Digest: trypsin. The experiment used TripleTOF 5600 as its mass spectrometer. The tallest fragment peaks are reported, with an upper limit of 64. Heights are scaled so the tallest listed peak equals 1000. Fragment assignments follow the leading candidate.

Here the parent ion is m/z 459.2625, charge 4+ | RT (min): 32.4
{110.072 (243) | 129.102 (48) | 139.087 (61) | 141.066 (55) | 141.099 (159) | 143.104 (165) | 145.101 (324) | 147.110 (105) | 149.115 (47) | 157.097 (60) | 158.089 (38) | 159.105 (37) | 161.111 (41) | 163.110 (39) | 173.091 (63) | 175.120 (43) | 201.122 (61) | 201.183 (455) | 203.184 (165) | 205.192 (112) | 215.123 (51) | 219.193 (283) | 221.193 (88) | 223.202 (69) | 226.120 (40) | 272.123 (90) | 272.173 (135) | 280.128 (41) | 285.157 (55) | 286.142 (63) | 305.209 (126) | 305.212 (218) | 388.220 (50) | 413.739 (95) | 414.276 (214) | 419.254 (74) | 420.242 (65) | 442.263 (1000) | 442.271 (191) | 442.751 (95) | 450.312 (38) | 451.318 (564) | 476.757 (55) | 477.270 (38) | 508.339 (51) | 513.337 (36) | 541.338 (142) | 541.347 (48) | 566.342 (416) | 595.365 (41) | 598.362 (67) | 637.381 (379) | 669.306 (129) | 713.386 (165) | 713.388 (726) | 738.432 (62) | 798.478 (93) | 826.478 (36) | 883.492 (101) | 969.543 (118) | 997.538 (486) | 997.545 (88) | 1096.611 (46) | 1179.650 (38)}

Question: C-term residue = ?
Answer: Lysine, i.e. K.

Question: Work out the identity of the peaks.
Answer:
110.072: imm(H)
129.102: int VG-CO
157.097: int VG
173.091: int TA
201.122: int VT
272.123: int VGD
285.157: int LGN
286.142: int GDL
305.212: whole tag
413.739: b5++
414.276: a1
419.254: y5++
442.271: b1
451.318: y1
541.338: b2
566.342: y2
598.362: b3
637.381: y3
713.388: b4
738.432: y4
798.478: a5
826.478: b5
883.492: b6
969.543: a7
997.538: b7
1096.611: b8
1179.650: b9-H2O

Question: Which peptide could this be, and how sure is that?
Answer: [+304.2054]-HVGDLGNVTADK[+304.2054], very strong, 99%